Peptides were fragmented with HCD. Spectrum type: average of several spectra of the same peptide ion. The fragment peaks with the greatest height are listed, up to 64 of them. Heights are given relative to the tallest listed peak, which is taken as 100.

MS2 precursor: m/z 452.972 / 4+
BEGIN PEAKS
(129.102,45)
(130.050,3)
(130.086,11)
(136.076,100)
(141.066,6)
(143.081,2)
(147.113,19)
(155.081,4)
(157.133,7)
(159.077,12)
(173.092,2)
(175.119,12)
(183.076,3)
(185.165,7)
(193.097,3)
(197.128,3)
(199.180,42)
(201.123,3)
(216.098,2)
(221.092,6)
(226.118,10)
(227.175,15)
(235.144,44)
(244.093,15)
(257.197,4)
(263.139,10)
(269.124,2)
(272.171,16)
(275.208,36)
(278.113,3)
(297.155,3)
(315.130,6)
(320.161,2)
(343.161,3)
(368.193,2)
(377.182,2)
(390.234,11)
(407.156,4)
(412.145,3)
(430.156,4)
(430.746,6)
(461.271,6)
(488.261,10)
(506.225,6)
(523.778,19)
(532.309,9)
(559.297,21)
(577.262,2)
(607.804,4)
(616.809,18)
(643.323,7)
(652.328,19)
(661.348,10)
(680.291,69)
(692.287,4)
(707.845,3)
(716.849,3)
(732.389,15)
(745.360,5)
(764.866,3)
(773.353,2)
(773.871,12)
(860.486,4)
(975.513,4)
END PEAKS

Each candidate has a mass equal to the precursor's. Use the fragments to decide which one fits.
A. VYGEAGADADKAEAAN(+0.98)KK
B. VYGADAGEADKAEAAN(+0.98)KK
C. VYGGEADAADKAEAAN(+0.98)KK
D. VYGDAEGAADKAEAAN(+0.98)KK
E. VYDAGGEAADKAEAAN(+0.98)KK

(C)

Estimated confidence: near certain, 99%
Interpreted peaks:
ion	m/z
y1	147.11
y2	275.21
y3	390.23
y4	461.27
y5	532.31
y6	661.35
y7	732.39
y8	860.49
y8(2+)	430.75
y9	975.51
y9(2+)	488.26
y10(2+)	523.78
y11(2+)	559.30
y12(2+)	616.81
y13(2+)	652.33
y14(2+)	716.85
y15(2+)	745.36
y16(2+)	773.87
b2	263.14
b3	320.16
b4	377.18
b5	506.23
b6	577.26
b7	692.29
y1-H2O	129.10
y1-NH3	130.09
y2-H2O	257.20
y12-H2O(2+)	607.80
y14-H2O(2+)	707.85
y16-H2O(2+)	764.87
a2	235.14
AA internal	143.08
YG-CO internal	193.10
YG internal	221.09
GGE internal	244.09
YGG internal	278.11
GGEA internal	315.13
AEAA internal	343.16
YGGE internal	407.16
Y immonium	136.08